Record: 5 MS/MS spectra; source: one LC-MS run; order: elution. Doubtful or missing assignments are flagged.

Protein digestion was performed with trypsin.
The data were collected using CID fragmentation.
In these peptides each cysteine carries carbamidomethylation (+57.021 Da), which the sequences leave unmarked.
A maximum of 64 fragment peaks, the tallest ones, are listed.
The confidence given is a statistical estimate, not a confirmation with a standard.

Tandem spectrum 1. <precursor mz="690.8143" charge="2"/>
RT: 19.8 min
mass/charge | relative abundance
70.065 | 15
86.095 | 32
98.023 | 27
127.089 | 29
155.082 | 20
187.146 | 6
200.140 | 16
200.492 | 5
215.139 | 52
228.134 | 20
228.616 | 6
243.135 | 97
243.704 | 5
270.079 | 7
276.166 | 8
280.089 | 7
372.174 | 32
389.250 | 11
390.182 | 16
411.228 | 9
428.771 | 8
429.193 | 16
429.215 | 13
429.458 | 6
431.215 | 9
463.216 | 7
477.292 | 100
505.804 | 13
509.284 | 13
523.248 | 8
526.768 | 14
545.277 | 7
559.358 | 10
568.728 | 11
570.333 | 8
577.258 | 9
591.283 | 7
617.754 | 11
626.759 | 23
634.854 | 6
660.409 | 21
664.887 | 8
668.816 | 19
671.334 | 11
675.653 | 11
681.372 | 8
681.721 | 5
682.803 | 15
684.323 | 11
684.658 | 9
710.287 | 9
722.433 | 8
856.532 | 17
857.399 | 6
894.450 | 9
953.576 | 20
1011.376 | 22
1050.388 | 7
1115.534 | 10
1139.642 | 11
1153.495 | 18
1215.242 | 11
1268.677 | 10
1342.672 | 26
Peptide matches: no peptide assigned

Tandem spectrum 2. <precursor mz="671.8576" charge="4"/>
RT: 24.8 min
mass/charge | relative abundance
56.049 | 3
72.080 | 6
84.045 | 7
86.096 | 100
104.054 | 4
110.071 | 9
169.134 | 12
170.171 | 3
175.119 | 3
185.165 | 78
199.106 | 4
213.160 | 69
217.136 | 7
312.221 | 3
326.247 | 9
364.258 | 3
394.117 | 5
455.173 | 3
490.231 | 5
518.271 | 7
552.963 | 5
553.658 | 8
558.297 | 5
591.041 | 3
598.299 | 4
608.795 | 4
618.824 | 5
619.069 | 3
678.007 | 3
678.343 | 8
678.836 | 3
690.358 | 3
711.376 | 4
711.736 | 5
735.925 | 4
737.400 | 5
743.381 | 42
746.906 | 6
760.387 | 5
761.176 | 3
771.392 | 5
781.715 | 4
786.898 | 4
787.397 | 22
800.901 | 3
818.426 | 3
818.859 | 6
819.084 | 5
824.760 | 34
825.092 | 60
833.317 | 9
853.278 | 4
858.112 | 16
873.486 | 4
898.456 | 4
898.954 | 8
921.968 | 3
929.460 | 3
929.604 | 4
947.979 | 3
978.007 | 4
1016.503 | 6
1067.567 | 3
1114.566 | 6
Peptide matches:
1) IVLMPVHTDADIDKIQLEIQAGSR plus a sodium ion in place of a proton (+21.982 Da), site not determined - 40%
2) none of these - 60%
Assigned peaks: 175.119 [y1] | 518.271 [y5] | 760.387 [y7] | 873.486 [y8] | 690.358 [y12++] | 746.906 [y13++] | 947.979 [y17++] | 1016.503 [y18++] | 678.007 [y18+++] | 1114.566 [y20++] | 743.381 [y20+++] | 824.760 [y22+++] | 213.160 [b2] | 326.247 [b3] | 185.165 [a2] | 72.080 [imm V] | 84.045 [imm E-H2O] | 86.096 [imm L/I] | 104.054 [imm M] | 110.071 [imm H] | 825.092 [y22+++ iso1]

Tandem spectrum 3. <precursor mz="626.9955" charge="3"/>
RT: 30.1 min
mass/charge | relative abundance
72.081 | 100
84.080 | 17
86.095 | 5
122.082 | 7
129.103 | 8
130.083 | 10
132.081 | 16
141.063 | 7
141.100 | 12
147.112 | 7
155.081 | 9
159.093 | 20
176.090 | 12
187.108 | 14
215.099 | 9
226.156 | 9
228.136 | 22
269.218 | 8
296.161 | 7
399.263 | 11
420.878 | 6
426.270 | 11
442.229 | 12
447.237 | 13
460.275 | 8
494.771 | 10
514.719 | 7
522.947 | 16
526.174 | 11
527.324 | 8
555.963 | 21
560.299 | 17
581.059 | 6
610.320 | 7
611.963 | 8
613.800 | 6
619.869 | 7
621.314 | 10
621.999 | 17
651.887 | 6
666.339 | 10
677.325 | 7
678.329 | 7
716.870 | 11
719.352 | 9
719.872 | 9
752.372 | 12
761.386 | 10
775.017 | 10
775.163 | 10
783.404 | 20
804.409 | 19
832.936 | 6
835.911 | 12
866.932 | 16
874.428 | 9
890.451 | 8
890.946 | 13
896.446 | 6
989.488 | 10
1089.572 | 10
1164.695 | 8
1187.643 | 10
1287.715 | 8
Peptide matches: no reliable match

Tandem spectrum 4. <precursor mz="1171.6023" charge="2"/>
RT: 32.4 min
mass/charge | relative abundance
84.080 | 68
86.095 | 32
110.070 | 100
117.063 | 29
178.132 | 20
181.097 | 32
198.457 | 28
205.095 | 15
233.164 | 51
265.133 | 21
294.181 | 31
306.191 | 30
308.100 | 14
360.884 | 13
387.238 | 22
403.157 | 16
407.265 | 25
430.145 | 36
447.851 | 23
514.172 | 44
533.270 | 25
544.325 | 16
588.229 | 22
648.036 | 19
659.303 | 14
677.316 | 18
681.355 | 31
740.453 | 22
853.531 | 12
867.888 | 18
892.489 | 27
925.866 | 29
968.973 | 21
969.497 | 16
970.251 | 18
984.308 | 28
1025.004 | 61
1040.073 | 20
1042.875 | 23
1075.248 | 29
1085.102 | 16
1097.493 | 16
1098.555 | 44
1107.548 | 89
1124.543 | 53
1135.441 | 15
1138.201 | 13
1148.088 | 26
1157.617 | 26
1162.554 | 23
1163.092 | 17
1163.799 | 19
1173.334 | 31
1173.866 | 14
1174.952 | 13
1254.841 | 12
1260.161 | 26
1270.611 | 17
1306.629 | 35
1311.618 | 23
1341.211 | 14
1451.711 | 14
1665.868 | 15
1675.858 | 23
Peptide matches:
1) GSLQYQFGSELLQLPVHLFK and a potassium ion in place of a proton (+37.956 Da), position not fixed by the fragments - 40%
2) none of these - 60%
Assigned peaks: 294.181 [y2] | 407.265 [y3] | 544.325 [y4] | 740.453 [y6] | 853.531 [y7] | 1665.868 [y14] | 677.316 [b6] | 1135.441 [b10] | 1025.004 [b18++] | 1098.555 [b19++] | 659.303 [b6-H2O] | 1163.092 [p-NH3++] | 533.270 [internal-LQYQ] | 84.080 [imm K-NH3] | 86.095 [imm L/I] | 110.070 [imm H]

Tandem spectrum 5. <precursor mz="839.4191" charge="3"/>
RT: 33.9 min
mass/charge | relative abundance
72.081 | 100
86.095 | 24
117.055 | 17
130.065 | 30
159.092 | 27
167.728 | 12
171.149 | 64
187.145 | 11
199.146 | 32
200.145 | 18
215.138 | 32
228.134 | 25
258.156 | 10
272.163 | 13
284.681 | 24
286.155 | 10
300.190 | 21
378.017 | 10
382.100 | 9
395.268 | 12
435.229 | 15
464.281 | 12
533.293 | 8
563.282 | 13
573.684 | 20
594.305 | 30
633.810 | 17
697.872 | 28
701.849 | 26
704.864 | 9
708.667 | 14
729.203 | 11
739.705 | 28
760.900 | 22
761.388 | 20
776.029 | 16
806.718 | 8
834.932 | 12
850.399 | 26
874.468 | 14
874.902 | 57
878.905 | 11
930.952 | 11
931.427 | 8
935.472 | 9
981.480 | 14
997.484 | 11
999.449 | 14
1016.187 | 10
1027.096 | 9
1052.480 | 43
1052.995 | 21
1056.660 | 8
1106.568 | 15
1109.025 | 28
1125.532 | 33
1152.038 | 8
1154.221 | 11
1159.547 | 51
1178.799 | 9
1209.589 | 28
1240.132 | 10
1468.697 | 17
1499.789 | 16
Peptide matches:
1) VVTLDQIESVWVQFASEQPYR, carrying a sodium ion in place of a proton (+21.982 Da) at an undetermined site - 40%
2) none of these - 60%
Assigned peaks: 435.229 [y3] | 563.282 [y4] | 850.399 [y7] | 997.484 [y8] | 1125.532 [y9] | 930.952 [y15++] | 1052.480 [y17++] | 1109.025 [y18++] | 1159.547 [y19++] | 199.146 [b2] | 300.190 [b3] | 1106.568 [b10] | 395.268 [b4-H2O] | 171.149 [a2] | 72.081 [imm V] | 86.095 [imm L/I] | 159.092 [imm W]